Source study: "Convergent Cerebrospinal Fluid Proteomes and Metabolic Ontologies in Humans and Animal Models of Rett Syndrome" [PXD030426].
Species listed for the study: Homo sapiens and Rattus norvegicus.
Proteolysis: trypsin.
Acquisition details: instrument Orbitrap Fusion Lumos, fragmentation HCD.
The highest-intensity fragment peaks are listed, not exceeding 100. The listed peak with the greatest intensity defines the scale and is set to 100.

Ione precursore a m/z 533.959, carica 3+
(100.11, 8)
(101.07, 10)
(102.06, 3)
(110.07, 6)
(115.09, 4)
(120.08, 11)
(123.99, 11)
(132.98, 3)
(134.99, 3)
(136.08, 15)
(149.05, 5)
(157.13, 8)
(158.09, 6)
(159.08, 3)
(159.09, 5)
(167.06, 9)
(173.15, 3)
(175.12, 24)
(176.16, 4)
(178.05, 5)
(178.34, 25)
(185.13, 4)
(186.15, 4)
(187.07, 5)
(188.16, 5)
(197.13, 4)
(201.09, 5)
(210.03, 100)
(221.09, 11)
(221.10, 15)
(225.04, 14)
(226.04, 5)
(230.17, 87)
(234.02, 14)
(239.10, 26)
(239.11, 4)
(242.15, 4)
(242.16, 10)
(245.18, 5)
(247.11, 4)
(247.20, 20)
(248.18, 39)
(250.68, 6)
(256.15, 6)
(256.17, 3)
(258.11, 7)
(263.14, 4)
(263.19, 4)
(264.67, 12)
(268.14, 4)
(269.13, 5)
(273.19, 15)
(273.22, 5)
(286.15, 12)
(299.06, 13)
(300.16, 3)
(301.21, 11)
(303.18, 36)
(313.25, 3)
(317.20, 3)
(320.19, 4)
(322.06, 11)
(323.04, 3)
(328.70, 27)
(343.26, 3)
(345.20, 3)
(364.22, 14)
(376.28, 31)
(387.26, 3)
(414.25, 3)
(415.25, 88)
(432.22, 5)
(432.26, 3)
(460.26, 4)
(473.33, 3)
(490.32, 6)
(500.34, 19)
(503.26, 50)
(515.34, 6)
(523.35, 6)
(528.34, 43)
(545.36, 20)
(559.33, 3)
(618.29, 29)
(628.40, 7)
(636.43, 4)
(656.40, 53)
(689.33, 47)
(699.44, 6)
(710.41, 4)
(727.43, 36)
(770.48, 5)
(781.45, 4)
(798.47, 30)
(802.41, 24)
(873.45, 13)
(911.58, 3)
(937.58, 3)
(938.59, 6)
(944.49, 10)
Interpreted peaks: y1 +R (175.12), y2 +Q (303.18), y3 +E (432.22), y4 +A (503.26), y5 +D (618.29), y6 +A (689.33), y7 +I (802.41), y8 +A (873.45), y9 +A (944.49), b1 +[+229.1629]-A (301.21), b2 +N (415.25), b3 +L (528.34), b4 +Q (656.40), b5 +A (727.43), b6 +A (798.47), y1-NH3 (158.09), y2-NH3 (286.15), b5-NH3 (710.41), b6-NH3 (781.45), a1 (273.22), a2 (387.26), a3 (500.34), a4 (628.40), a5 (699.44), a6 (770.48), int. AI-CO (157.13), int. AD-CO (159.08), int. AI (185.13), int. AD (187.07), int. AE (201.09), int. LQ (242.15), int. AAI (256.17), int. EQ (258.11), int. IAD (300.16), imm(Q) (101.07), imm(E) (102.06), tag ion (230.17)
Ranked matches: {"[+229.1629]-ANLQAAIADAEQR": "near certain, 99%"}
Explained intensity: 53%; Bond coverage: 12 of 12; Termini: one end was not made by the enzyme; Residues whose order the peaks leave open: none